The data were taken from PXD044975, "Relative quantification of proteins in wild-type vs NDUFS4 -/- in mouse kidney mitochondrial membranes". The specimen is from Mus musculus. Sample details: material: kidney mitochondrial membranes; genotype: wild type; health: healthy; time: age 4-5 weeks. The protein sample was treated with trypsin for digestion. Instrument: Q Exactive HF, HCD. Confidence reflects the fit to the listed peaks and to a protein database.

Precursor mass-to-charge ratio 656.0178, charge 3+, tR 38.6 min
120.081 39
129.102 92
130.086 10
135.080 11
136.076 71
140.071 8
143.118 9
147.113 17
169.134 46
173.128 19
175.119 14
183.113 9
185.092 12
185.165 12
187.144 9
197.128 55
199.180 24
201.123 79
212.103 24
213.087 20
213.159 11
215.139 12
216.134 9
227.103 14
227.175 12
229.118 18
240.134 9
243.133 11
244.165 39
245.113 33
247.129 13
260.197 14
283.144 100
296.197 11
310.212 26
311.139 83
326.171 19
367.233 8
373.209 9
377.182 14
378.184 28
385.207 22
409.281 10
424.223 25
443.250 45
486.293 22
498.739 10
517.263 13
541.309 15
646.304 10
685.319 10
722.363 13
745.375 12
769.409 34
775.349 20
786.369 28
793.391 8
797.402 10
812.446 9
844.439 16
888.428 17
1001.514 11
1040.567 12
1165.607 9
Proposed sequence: ETLISEKPDLAPGEPELK, probability 0.90
Molecular formula: C87H144N20O31; Calculated mass: 1965.0306 Da; Protein: Organic solute transporter subunit beta (Slc51b, Q80WK2); Taxon: Mus musculus; Order not shown by the fragments: E1-K7, P8-A11, P12-E14, P15-E16
Annotation: 147.113 y1; 260.197 y2; 486.293 y4; 769.409 y7; 385.207 y7++; 1165.607 y11; 129.102 y1-H2O; 130.086 y1-NH3; 213.087 b2-H2O; 326.171 b3-H2O
Probable second peptide in the scan: VGIPVVAVESDPK/2 at m/z 655.37, with 244.165 y2; 367.233 b4; 745.375 y7; 844.439 y8; 1040.567 y10